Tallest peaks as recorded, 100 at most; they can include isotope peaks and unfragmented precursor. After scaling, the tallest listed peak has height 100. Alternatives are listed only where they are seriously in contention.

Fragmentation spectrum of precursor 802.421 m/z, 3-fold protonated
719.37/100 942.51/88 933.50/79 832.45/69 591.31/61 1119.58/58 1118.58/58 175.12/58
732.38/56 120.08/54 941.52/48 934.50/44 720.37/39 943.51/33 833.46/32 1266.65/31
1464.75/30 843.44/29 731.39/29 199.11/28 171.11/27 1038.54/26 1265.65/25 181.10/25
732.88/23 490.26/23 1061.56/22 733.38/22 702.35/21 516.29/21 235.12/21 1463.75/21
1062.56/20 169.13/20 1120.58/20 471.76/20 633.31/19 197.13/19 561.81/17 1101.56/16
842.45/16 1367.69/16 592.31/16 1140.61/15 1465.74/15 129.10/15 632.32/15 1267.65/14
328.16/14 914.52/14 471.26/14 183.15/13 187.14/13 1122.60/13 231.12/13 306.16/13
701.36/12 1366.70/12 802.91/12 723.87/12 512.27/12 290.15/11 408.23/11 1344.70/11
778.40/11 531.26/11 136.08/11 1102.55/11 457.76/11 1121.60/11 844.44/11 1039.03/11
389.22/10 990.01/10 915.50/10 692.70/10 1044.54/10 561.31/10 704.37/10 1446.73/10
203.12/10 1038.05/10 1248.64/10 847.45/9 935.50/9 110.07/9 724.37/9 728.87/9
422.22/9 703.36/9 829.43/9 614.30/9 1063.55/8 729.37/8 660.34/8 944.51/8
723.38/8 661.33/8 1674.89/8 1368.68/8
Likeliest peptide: no peptide assigned
Neutral mass: 2404.241 Da

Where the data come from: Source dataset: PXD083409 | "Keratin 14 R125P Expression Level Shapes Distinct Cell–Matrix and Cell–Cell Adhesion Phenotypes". The sample was taken from Homo sapiens. Sample conditions: material: integrin adhesion complexes from keratinocytes; time: 72 h culture; extract: DTBP-crosslinked integrin adhesion complex isolation, in-gel trypsin digestion. Cleavage enzyme: trypsin. The mass spectrometer used for acquisition was Q Exactive HF.